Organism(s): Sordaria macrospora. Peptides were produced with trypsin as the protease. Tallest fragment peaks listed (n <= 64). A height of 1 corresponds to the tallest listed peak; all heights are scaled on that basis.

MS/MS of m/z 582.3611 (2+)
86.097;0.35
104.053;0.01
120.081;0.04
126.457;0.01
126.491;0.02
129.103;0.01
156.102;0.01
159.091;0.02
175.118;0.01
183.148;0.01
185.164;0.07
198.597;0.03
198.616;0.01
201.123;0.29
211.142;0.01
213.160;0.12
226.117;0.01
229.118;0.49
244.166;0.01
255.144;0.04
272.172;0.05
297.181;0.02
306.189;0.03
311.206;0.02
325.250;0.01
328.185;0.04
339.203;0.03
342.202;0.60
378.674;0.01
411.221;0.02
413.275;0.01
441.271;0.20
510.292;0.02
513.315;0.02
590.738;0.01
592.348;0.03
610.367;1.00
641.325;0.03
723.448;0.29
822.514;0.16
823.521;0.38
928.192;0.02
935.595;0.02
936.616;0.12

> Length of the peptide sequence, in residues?
The peptide is 11 residues long.

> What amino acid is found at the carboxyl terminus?
Arginine (R).

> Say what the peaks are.
| m/z | ion |
|---|---|
| 175.118 | y1 +R |
| 272.172 | y2 +P |
| 513.315 | y5 +AGI |
| 610.367 | y6 +P |
| 723.448 | y7 +I |
| 822.514 | y8 +V |
| 935.595 | y9 +I |
| 229.118 | b2 +DI |
| 342.202 | b3 +I |
| 441.271 | b4 +V |
| 255.144 | y2-NH3 |
| 201.123 | a2 |
| 413.275 | a4 |
| 183.148 | internal-IP-CO |
| 185.164 | internal-IV-CO |
| 211.142 | internal-IP |
| 213.160 | internal-IV |
| 226.117 | internal-PAG |
| 339.203 | internal-IPAG |
| 86.097 | imm. L/I |

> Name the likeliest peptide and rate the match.
DIIVIPAGIPR
Estimated confidence: 99%

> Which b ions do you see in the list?
b2, b3 and b4.

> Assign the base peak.
m/z 610.367, ion y6, the last 6 residues (PAGIPR), charge 1+.

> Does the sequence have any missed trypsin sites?
Zero.

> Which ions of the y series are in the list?
y1, y2, y5, y6, y7, y8 and y9.